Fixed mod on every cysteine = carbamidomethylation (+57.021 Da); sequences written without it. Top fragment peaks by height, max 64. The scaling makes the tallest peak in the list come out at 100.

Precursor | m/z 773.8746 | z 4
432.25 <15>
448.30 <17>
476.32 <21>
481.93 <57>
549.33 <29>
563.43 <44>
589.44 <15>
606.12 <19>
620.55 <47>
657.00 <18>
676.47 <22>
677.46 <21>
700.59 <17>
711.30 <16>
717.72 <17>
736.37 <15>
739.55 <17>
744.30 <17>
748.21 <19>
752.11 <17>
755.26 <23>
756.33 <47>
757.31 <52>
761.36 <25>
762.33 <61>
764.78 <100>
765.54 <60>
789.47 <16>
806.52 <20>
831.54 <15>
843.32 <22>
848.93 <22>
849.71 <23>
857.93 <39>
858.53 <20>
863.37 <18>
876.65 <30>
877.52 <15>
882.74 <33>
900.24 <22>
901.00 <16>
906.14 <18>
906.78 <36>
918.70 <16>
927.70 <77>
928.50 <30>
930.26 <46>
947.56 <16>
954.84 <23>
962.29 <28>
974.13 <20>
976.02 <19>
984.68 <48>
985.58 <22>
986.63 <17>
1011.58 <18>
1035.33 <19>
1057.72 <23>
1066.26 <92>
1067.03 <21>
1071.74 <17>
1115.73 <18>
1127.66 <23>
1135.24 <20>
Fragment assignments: 448.30 = y4 | 549.33 = y5 +T | 927.70 = y17 2+ | 1066.26 = y19 2+ +YN | 1115.73 = y20 2+ +V | 863.37 = b7 | 432.25 = b7 2+ | 481.93 = b8 2+ +V | 620.55 = b10 2+ +YN | 1035.33 = b18 2+ | 1135.24 = b20 2+ +AE | 757.31 = b20 3+ | 882.74 = b23 3+ +FQT | 563.43 = b9 2+ or y10 2+ | 657.00 = y18 3+ or b17 3+ | 984.68 = y18 2+ or b17 2+
Peptide matches:
* RPTCGQYVYNPNIHPGITAEFQTAAMR [high]
Modified residues: only the fixed ones
Elemental formula: C135H206N40O40S2
Theoretical neutral mass: 3091.4756 Da
Mass error: -2.1 ppm
Share of listed intensity explained: 33%
Bond coverage: 7 of 26
Residues the ladder does not order: R1-Y7, Y9-N10, P11-T18, A19-E20, F21-Q22, A24-R27

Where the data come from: The material is from Magallana gigas. The sample: material: gill mitochondria; extract: phosphoprotein-enriched mitochondrial proteins. Protein cleavage by trypsin. Fragment tolerance: 0.5 m/z.